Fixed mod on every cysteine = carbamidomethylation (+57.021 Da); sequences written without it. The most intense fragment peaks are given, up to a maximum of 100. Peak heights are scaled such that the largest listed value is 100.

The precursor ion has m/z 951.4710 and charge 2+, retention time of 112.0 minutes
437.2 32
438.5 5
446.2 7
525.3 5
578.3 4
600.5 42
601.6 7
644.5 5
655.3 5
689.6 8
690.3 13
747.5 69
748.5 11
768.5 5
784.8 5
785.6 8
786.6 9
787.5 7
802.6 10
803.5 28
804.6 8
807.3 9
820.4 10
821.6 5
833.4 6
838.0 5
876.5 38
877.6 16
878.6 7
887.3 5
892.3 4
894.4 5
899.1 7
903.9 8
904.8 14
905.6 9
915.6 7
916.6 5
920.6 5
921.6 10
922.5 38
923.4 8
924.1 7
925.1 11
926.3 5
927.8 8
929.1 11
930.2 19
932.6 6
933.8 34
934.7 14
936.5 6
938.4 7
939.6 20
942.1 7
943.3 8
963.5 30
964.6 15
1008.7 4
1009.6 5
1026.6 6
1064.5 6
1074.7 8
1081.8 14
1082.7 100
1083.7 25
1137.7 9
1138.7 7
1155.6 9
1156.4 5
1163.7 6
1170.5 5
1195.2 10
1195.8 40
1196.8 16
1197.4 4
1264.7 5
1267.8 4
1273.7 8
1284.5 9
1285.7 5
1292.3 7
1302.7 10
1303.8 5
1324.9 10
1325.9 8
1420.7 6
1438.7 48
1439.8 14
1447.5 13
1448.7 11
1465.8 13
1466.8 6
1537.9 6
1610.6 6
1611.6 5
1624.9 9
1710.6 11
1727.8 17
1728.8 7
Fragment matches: {"1082.7": "y8", "1195.8": "y9", "1324.9": "y10", "1438.7": "y11", "1537.9": "y12", "1624.9": "y13", "578.3": "b5", "820.4": "b7", "933.8": "b8", "1420.7": "y11-H2O", "446.2": "b4-H2O", "689.6": "b6-H2O", "690.3": "b6-NH3", "802.6": "b7-H2O", "803.5": "b7-NH3", "915.6": "b8-H2O", "804.6": "b7-NH3 isotope", "821.6": "b7 isotope", "934.7": "b8 isotope", "1083.7": "y8 isotope", "1196.8": "y9 isotope", "1325.9": "y10 isotope", "1439.8": "y11 isotope"}
Matches:
1) YNSVNEILSEFYYVR[Label:13C(6)]	99%
PTMs: a heavy SILAC label on R15; Calculated mass: 1900.9303 Da; Share of listed intensity explained: 34%; Bonds covered: 7 of 14; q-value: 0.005; Protein match: DNA topoisomerase 2 (TOP2, P06786); Position in protein: 987-1001; Order not shown by the fragments: Y1-N2, S9-R15

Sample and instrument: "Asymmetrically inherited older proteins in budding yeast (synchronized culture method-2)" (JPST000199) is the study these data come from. Organism of origin: Saccharomyces cerevisiae. The sample: run type: fraction series; material: mother cells; time: one synchronized cell cycle from virgin G1 cells; fraction: 5. Digestion: trypsin. The data come from LTQ Orbitrap. Expect fragment mass errors of up to 0.5 m/z.